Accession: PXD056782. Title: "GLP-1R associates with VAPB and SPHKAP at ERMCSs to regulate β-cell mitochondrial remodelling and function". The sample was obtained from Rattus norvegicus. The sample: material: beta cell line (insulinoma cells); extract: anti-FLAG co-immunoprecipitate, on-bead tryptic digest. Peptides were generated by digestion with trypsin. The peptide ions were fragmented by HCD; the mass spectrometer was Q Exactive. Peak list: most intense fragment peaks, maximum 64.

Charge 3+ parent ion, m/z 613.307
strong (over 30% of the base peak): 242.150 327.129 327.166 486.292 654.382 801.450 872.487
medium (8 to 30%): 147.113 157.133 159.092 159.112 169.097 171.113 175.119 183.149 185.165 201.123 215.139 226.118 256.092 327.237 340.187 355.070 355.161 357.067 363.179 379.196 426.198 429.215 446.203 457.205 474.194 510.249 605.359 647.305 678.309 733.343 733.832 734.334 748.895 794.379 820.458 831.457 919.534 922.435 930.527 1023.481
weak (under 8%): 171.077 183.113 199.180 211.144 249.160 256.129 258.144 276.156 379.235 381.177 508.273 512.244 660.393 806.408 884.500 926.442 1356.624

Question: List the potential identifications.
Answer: LGAIQSGSTTQFHFGMR, 99%

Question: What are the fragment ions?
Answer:
  175.119 y1
  363.179 y3
  510.249 y4
  647.305 y5
  794.379 y6
  922.435 y7
  1023.481 y8
  512.244 y8++
  678.309 y12++
  171.113 b2
  242.150 b3
  733.832 y13-NH3++
  734.334 y13-NH3++ iso1

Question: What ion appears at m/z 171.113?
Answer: The ion observed at m/z 171.113 is b2. It represents the first 2 residues (LG), charge 1+.

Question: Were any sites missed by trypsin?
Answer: No, none.

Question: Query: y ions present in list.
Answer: y1, y3, y4, y5, y6, y7, y8 and y12.

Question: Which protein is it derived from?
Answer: A-kinase anchoring protein 9 (Akap9, A0A0G2K548), residues 3830 to 3846; it is shared, with other genes numbering 1.